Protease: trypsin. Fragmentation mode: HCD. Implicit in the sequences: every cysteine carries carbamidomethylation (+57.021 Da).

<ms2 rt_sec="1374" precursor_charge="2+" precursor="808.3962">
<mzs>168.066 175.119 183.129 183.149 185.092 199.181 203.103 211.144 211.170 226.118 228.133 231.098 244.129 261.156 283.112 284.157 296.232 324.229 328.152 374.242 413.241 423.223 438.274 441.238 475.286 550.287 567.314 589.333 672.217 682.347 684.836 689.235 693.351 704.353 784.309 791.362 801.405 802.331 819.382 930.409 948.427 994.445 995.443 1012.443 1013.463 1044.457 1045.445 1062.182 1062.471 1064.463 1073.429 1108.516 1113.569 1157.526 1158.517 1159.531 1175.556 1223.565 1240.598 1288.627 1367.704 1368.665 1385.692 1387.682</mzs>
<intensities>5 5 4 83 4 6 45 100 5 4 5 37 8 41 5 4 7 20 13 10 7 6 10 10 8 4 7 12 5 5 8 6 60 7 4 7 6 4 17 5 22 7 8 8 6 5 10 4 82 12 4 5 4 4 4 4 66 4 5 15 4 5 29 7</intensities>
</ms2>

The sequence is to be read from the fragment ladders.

Precursor (2+) at m/z 808.3962: neutral mass 1614.778 Da.

The y series is read from the C-terminus and starts from water plus a proton (19.018):
y2 261.156: +242.138 = a gap, perhaps E + L/I, or K + N
y3 374.242: +113.086 = L/I
y4 475.286: +101.044 = T
y5 589.333: +114.047 = N
y6 704.353: +115.020 = D
y7 819.382: +115.029 = D
y8 948.427: +129.045 = E
y9 1062.471: +114.044 = N
y10 1175.556: +113.085 = L/I
y11 1288.627: +113.071 = L/I
y12 1385.692: +97.065 = P
From the last y ion up to MH+: 230.09 = a gap, perhaps E + T, or M + V

b series, N-terminal residue first, counted from a proton (1.007):
b2 231.098: +230.091 = a gap, perhaps E + T, or M + V
b3 328.152: +97.054 = P
b4 441.238: +113.086 = L/I

The steps fix [230.091 Da]PLLNEDDNTL[242.138 Da], where a mass stands for residues that they leave open. Leu and Ile weigh the same, so both are written L.

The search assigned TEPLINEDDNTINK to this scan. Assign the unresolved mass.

- TE: calculated 230.090, observed 230.091
- NK: calculated 242.138, observed 242.138
The whole peptide comes to 1614.774 Da, against 1614.778 measured.

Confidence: 99%
Peak labels: 183.15 = internal-PL-CO | 203.10 = a2+ | 211.14 = internal-PL | 228.13 = internal-IN | 231.10 = b2+ | 244.13 = y2-NH3+ | 261.16 = y2+ | 324.23 = internal-PLI | 328.15 = b3+ | 374.24 = y3+ | 413.24 = a4+ | 423.22 = b4-H2O+ | 438.27 = internal-PLIN | 441.24 = b4+ | 475.29 = y4+ | 567.31 = internal-PLINE | 589.33 = y5+ | 684.84 = y12-NH3++ | 693.35 = y12++ | 704.35 = y6+ | 819.38 = y7+ | 930.41 = y8-H2O+ | 948.43 = y8+ | 1044.46 = y9-H2O+ | 1045.45 = y9-NH3+ | 1062.47 = y9+ | 1157.53 = y10-H2O+ | 1158.52 = y10-NH3+ | 1159.53 = y10-NH3+ 13C | 1175.56 = y10+ | 1288.63 = y11+ | 1367.70 = y12-H2O+ | 1368.67 = y12-NH3+ | 1385.69 = y12+